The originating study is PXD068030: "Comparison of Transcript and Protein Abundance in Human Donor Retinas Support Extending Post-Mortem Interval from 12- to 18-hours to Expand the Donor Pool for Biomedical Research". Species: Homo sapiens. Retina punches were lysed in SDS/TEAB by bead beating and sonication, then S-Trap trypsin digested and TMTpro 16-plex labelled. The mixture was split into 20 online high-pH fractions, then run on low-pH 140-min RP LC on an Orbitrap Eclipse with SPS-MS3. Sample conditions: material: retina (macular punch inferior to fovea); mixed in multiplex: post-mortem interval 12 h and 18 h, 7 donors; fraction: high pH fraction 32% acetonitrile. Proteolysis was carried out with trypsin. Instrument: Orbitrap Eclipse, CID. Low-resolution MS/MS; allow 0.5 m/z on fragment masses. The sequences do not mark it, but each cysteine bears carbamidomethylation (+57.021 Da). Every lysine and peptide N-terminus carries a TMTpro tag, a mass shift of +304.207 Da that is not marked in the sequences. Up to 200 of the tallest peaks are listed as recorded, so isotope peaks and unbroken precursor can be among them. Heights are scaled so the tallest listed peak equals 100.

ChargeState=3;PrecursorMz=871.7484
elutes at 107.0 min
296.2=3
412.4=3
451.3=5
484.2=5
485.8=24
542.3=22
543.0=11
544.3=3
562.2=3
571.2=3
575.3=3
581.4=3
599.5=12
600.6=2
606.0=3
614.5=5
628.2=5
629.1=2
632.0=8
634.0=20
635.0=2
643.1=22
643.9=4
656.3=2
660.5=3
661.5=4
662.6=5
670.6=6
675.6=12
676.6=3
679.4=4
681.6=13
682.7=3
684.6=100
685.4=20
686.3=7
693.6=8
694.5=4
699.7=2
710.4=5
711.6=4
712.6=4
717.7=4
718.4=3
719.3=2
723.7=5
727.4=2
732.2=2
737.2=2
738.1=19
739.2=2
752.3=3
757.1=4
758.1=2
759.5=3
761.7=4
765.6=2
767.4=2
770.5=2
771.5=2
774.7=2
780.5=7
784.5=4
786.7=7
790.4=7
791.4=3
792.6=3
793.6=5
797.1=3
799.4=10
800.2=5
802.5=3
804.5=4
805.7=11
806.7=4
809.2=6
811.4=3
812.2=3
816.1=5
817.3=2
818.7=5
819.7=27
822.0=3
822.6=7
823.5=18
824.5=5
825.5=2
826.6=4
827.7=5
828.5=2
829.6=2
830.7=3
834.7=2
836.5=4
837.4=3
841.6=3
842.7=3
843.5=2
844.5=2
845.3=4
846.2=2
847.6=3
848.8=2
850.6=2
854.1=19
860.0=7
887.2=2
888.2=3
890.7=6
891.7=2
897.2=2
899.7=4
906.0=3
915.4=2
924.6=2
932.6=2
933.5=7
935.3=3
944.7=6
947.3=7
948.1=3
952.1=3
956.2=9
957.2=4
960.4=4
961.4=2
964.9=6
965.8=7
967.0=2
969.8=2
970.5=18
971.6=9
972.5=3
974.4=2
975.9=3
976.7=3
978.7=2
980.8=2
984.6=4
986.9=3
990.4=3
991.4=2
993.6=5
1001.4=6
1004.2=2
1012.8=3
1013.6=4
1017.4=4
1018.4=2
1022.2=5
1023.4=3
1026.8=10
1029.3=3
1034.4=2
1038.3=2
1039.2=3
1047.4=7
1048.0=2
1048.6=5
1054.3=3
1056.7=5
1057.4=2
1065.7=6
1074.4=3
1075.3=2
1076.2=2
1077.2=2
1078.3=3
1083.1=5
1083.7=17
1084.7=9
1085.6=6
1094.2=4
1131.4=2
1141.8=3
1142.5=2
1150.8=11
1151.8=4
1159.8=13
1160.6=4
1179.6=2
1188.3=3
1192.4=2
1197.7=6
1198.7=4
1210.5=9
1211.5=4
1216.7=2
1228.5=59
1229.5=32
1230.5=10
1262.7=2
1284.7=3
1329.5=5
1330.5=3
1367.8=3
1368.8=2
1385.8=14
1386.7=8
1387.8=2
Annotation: 296.2 is y3; 484.2 is y5; 571.2 is y6; 628.2 is y7; 960.4 is y11; 1017.4 is y12; 1131.4 is y14; 1228.5 is y15; 1329.5 is y16; 581.4 is b2; 710.4 is b3; 823.5 is b4; 970.5 is b5; 485.8 is b5++; 1083.7 is b6; 1197.7 is b7; 599.5 is b7++; 643.1 is b8++; 1385.8 is b9; 1159.8 is b21++; 1210.5 is y15-H2O; 684.6 is b9-H2O++; 956.2 is b16-H2O++; 1150.8 is b21-H2O++; 629.1 is y7 13C; 824.5 is b4 13C; 961.4 is y11 13C; 971.6 is b5 13C; 1018.4 is y12 13C; 1084.7 is b6 13C; 1198.7 is b7 13C; 1211.5 is y15-H2O 13C; 1229.5 is y15 13C; 1330.5 is y16 13C; 1386.7 is b9 13C
Putative peptide: YIELFLNSTPGGGSGMGGSGMGGY
Certainty: 99%
Alternatives: n/a
Modified residues: only the fixed ones | Chemical formula: C108[13C]7H174N26[15N]2O37S2 | Calculated mass: 2612.2212 Da | Error: +0.8 ppm | Explained intensity: 38% | From protein: Heterogeneous nuclear ribonucleoprotein H3 (HNRNPH3, P31942) | Location: 262-285 | Observed mass: 2612.223 Da | Specificity: one end was not made by the enzyme